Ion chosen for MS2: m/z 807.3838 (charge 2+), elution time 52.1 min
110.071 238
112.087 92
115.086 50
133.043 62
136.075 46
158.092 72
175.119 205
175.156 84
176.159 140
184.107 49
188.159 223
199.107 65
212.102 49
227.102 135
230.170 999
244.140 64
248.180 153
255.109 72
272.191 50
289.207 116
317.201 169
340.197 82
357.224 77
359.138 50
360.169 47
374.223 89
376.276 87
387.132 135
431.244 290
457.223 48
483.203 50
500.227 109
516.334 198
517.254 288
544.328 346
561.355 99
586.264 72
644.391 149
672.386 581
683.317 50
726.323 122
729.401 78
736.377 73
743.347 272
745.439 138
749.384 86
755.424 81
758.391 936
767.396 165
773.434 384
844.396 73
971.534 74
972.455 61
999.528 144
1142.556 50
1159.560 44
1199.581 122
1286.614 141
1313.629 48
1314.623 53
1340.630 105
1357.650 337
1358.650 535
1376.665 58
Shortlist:
* [TMT6plex]-SGGLQTPEC[Carbamidomethyl]LS[Phospho]R (confidence 99%)
Formula: C60[13C]4H110N18[15N]O25PS
Theoretical neutral mass: 1612.7483 Da
Error: +2.9 ppm
Backbone bonds with an ion: 9 of 11
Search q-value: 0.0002
Protein match: Forkhead box protein K1 (FOXK1, P85037)
Explained peaks:
112.087 imm(R-NH3)
133.043 imm(C(cam))
158.092 y1-NH3
175.119 y1
199.107 int. TP
227.102 int. PE
230.170 tag ion
244.140 y2-H3PO4
289.207 a1
317.201 b1
357.224 y3-H3PO4
374.223 b2
387.132 int. PEC[Carbamidomethyl]
431.244 b3
516.334 a4
517.254 y4-H3PO4
544.328 b4
644.391 a5
672.386 b5
743.347 y6-H3PO4
745.439 a6
755.424 b6-H2O
758.391 precursor-H3PO4²⁺
773.434 b6
844.396 y7-H3PO4
971.534 a8
972.455 y8-H3PO4
999.528 b8
1159.560 b9
1199.581 y11-H3PO4

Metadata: In terms of species, the sample is from Homo sapiens. Recorded for this sample: strain: KKU-213; material: biliary tract cancer cells; extract: IMAC phosphopeptide enrichment. The digesting enzyme was trypsin. Which instrument? Q Exactive.